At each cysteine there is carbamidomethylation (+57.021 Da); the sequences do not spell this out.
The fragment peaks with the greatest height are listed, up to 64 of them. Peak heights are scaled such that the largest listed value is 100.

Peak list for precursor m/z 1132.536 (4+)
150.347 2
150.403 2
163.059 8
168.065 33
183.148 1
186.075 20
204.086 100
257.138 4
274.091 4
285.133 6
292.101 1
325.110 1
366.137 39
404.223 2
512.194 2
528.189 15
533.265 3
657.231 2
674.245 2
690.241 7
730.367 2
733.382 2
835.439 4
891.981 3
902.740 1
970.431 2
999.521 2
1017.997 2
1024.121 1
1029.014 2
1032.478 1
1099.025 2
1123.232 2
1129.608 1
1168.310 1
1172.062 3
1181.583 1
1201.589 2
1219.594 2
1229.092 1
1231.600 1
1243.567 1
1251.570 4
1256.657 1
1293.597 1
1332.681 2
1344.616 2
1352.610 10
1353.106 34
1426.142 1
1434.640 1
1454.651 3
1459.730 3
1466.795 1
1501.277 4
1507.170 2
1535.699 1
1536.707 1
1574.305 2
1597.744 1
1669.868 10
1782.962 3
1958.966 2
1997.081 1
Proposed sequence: EANLTSSVTILPLPLQNATVEAGTR plus an N-glycan near 1931 Da; its composition is open, taking the precursor as the M+1 isotope peak, good, 90%
Ion assignments: 168.065 (HexNAc-2H2O oxonium) | 186.075 (HexNAc-H2O oxonium) | 204.086 (HexNAc oxonium) | 366.137 (HexHexNAc oxonium) | 404.223 (y4) | 512.194 (HexHexNAcFuc oxonium) | 528.189 (Hex2HexNAc oxonium) | 533.265 (y5) | 733.382 (y7) | 1129.608 (b11) | 1256.657 (y12) | 1466.795 (y14) | 1501.277 (Y2 2+) | 1574.305 (Y2+Fuc 2+)

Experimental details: Digestion enzyme: trypsin. Note that fragmentation was by HCD.